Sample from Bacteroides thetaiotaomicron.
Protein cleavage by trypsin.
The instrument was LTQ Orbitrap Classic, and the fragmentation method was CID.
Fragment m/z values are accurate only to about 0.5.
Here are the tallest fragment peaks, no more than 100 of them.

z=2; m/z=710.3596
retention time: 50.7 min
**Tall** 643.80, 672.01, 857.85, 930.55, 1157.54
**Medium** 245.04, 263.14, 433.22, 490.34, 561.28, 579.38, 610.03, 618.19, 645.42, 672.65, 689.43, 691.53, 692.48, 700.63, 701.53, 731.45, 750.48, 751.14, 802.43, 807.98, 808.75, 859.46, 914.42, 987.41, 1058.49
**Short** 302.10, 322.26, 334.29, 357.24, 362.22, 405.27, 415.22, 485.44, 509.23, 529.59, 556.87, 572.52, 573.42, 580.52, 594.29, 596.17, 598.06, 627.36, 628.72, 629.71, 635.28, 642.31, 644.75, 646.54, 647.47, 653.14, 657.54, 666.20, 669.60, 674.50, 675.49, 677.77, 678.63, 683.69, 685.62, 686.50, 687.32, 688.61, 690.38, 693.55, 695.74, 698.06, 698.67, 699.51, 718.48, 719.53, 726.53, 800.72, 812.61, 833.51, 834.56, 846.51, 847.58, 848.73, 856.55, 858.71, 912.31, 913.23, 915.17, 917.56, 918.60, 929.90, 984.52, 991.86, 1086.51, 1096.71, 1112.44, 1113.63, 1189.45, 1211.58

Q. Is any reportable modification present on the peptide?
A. No reportable modification.

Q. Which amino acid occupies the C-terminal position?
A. The residue is aspartate (D).

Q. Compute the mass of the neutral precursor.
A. 1418.705 Da, the result of (m/z minus 1.00728) times 2.

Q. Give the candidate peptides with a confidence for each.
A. AVYVQQLQQVED (0.99)

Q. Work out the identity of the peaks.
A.
245.04 y2-H2O
263.14 y2
334.29 b3
362.22 y3
405.27 a4
415.22 b4-H2O
433.22 b4
490.34 y4
561.28 b5
618.19 y5
689.43 b6
690.38 b6 13C
701.53 p-H2O^2
731.45 y6
802.43 b7
859.46 y7
930.55 b8
987.41 y8
1058.49 b9
1086.51 y9
1157.54 b10

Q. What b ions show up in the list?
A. b3, b4, b5, b6, b7, b8, b9 and b10.

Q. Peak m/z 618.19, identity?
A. Peak at m/z 618.19, assigned y5: the last 5 residues (QQVED), charge 1+.